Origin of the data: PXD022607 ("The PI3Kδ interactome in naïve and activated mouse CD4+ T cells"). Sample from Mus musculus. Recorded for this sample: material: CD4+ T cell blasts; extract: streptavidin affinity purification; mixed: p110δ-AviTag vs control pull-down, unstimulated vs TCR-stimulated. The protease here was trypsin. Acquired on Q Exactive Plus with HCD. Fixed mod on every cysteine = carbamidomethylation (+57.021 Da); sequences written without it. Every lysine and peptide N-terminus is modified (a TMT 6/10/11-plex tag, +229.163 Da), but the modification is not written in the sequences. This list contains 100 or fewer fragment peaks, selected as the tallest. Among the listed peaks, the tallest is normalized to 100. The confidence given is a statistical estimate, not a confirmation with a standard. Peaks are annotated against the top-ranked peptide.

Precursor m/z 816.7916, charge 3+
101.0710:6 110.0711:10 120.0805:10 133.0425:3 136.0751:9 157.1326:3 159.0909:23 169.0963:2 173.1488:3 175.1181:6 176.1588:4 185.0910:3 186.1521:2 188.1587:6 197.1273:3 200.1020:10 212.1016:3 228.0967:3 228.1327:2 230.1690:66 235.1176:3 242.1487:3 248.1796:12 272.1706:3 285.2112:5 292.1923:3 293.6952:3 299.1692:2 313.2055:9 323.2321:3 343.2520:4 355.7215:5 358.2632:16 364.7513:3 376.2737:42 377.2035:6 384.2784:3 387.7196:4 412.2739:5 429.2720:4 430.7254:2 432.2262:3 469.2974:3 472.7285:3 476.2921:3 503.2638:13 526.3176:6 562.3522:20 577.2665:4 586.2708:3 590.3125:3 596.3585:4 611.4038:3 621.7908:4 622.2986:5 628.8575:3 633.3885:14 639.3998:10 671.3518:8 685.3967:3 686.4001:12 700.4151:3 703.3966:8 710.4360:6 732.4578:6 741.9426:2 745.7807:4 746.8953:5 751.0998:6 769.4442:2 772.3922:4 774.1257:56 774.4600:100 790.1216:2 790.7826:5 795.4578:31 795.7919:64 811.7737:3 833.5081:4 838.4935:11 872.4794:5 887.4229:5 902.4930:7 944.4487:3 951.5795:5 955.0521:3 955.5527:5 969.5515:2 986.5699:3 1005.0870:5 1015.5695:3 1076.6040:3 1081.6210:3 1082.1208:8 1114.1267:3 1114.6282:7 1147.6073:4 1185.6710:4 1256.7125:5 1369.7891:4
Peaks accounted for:
376.2737,y(1)
323.2321,y(3)^2
377.2035,b(1)
590.3125,b(4)
703.3966,b(5)
902.4930,b(7)
1015.5695,b(8)
358.2632,y(1)-H2O
1114.6282,y(7)-CH4SO
1185.6710,y(8)-CH4SO
1256.7125,y(9)-CH4SO
1369.7891,y(10)-CH4SO
412.2739,b(2)-CH4SO
469.2974,b(3)-CH4SO
526.3176,b(4)-CH4SO
639.3998,b(5)-CH4SO
710.4360,b(6)-CH4SO
838.4935,b(7)-CH4SO
951.5795,b(8)-CH4SO
795.4578,precursor-CH4SO^3
101.0710,immonium Q
230.1690,cleaved tag
795.7919,precursor-CH4SO^3 M+1
Call: M[Oxidation]VGGIAQIIAAQEEM[Oxidation]LRK - 0.90
PTMs: oxidation on M1 and oxidation on M15
Elemental formula: C100[13C]8H188N26[15N]2O31S2
Backbone bonds with an ion: 7 of 17
Source protein: Talin-1 (Tln1, P26039)
Residues: 2494-2511
Observed mass: 2447.353 Da